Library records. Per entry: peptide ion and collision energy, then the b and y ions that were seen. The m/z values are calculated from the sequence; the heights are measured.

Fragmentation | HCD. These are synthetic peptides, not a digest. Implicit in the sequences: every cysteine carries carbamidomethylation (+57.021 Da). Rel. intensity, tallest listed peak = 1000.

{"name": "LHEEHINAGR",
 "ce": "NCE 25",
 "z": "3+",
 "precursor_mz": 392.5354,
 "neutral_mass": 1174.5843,
 "mz_array": [175.119,232.140,251.150,265.656,303.178,323.651,334.185,380.193,398.707,417.220,437.214,463.228,509.235,530.305,531.757,646.294,667.363,796.406,925.449],
 "intensity_array": [42,62,437,146,229,313,313,146,104,1000,62,625,125,354,771,396,83,62,42],
 "annotation": ["y1","y2","b2","y5++","y3","b5++","y6++","b3","y7++","y4","b7++","y8++","b4","y5","y9++","b5","y6","y7","y8"]}

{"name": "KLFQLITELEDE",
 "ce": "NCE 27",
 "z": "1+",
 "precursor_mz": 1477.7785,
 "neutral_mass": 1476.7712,
 "mz_array": [517.313,630.397,743.481,844.529,973.572,1086.656,1089.531,1215.698,1330.725],
 "intensity_array": [80,430,1000,400,880,740,90,660,510],
 "annotation": ["b4","b5","b6","b7","b8","b9","y9","b10","b11"]}

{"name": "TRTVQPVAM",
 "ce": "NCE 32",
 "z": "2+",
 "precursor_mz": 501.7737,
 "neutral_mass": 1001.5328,
 "mz_array": [150.058,221.095,258.156,293.669,342.195,359.204,391.730,417.217,458.272,586.331,683.383,782.452,853.489],
 "intensity_array": [350,230,10,220,130,10,10,70,110,1000,10,310,170],
 "annotation": ["y1","y2","b2","b5++","b6++","b3","b7++","y4","b4","b5","b6","b7","b8"]}

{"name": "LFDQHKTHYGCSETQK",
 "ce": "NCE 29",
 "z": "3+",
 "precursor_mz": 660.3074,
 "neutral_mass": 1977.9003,
 "mz_array": [147.113,261.160,275.171,376.219,504.245,585.788,592.294,605.761,614.299,641.304,669.809,737.830,738.338,752.324,802.352,809.346,852.875,859.881,916.905,933.415,972.409,1109.468,1210.516],
 "intensity_array": [417,194,111,111,361,167,83,97,111,111,264,83,472,167,375,514,139,1000,139,403,333,83,167],
 "annotation": ["y1","b2","y2","y3","b4","b9++","y5","y10++","b10++","b5","y11++","b12++","y12++","y6","b13++","y7","b14++","y14++","b15++","y15++","y8","y9","y10"]}

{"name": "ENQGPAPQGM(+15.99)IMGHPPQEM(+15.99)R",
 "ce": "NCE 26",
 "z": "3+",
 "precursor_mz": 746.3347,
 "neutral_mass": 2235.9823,
 "mz_array": [244.093,372.151,387.184,429.173,579.255,676.308,708.315,773.361,820.871,856.389,904.916,933.426],
 "intensity_array": [48,71,48,48,71,48,119,119,1000,71,524,476],
 "annotation": ["b2","b3","y6++","b4","y4","y5","y12++","y6","y14++","y15++","y16++","y17++"]}